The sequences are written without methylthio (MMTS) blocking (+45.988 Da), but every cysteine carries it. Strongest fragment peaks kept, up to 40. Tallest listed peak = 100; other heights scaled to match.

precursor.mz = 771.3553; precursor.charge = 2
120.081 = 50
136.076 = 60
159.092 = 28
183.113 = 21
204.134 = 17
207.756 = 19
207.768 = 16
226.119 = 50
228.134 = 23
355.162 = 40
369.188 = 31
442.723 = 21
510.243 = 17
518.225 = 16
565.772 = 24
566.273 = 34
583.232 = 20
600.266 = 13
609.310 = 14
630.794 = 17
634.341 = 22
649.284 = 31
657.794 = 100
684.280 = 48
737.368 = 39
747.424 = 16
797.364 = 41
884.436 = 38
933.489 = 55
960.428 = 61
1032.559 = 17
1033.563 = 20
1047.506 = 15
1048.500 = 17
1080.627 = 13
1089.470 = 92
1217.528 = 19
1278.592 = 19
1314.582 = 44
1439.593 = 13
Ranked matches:
1. LNPQEYLTSTACR | high
Mods: only the fixed ones; Elemental formula: C64H104N18O22S2; Calculated monoisotopic mass: 1540.7014 Da; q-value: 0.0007; Order not fixed by the main ion series: L1-N2, S9-R13
Explained peaks:
657.79,y11(2+)
1089.47,y9
960.43,y8
136.08,immonium Y
226.12,PQ internal
684.28,y6
1314.58,y11
797.36,y7
355.16,PQE internal
649.28,y11-NH3(2+)
228.13,b2
583.23,y5
1217.53,y10
518.23,PQEY internal
600.27,y10-H2O(2+)
Looks chimeric with: RHTDVQFYTEVGEITTDLGK [z=3] - y2 204.13, b4 510.24, b5 609.31, y6 634.34, b6 737.37, y7 747.42, b7 884.44, y9 933.49, y10 1032.56, b8 1047.51

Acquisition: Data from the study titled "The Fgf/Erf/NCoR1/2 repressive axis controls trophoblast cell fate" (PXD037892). Sampled organism(s): Mus musculus. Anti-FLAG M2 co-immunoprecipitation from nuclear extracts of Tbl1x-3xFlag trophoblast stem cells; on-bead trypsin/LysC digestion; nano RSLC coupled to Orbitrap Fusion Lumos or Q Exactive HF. Sample conditions: strain: TSGFP trophoblast stem cell line; material: trophoblast stem cells; genotype: Tbl1x-3xFlag overexpression; treatment: PD0325901; dose: 3 µM; extract: anti-FLAG co-immunoprecipitation of nuclear extract, on-bead digest; method: Q Exactive HF. The enzyme used for digestion was trypsin. Peptides were fragmented with HCD.